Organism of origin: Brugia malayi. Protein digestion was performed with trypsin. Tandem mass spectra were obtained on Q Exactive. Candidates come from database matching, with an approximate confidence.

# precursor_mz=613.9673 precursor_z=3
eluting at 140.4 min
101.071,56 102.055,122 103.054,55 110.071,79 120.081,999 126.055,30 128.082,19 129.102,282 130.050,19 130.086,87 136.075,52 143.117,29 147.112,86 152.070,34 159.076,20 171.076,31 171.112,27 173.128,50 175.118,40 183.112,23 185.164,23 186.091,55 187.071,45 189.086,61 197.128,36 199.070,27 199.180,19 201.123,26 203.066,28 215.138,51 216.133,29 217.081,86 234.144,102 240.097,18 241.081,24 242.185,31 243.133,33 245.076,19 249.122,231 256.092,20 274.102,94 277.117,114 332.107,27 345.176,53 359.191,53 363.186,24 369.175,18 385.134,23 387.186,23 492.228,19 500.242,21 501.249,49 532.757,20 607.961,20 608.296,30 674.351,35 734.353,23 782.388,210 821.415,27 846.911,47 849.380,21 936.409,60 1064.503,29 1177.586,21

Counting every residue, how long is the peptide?
It has 16 residues.

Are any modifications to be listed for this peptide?
None.

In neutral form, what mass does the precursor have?
Neutral mass: 1838.880 Da; formula: (m/z − 1.00728) × 3.

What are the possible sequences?
* FESEGLLKSDELEESK 99%

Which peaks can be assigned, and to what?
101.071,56 [?] 102.055,122 [imm. E] 103.054,55 [?] 110.071,79 [?] 120.081,999 [imm. F] 126.055,30 [?] 128.082,19 [?] 129.102,282 [y1-H2O+] 130.050,19 [?] 130.086,87 [y1-NH3+] 136.075,52 [?] 143.117,29 [int GL-CO] 147.112,86 [y1+] 152.070,34 [?] 159.076,20 [int EG-CO] 171.076,31 [?] 171.112,27 [int GL] 173.128,50 [?] 175.118,40 [?] 183.112,23 [?] 185.164,23 [?] 186.091,55 [?] 187.071,45 [int EG] 189.086,61 [int ES-CO] 197.128,36 [?] 199.070,27 [int ES-H2O] 199.180,19 [?] 201.123,26 [?] 203.066,28 [int SD] 215.138,51 [int EL-CO] 216.133,29 [y2-H2O+] 217.081,86 [int ES] 234.144,102 [y2+] 240.097,18 [?] 241.081,24 [?] 242.185,31 [int LK] 243.133,33 [int EL] 245.076,19 [int DE] 249.122,231 [a2+] 256.092,20 [int SEG-H2O] 274.102,94 [int SEG] 277.117,114 [b2+] 332.107,27 [int SDE] 345.176,53 [y3-H2O+] 359.191,53 [?] 363.186,24 [y3+] 369.175,18 [?] 385.134,23 [?] 387.186,23 [int SEGL] 492.228,19 [y4+] 500.242,21 [?] 501.249,49 [?] 532.757,20 [y9++] 607.961,20 [parent-H2O+++] 608.296,30 [parent-H2O+++ isotope] 674.351,35 [y12++] 734.353,23 [y6+] 782.388,210 [y14++] 821.415,27 [?] 846.911,47 [y15++] 849.380,21 [y7+] 936.409,60 [y8+] 1064.503,29 [y9+] 1177.586,21 [y10+]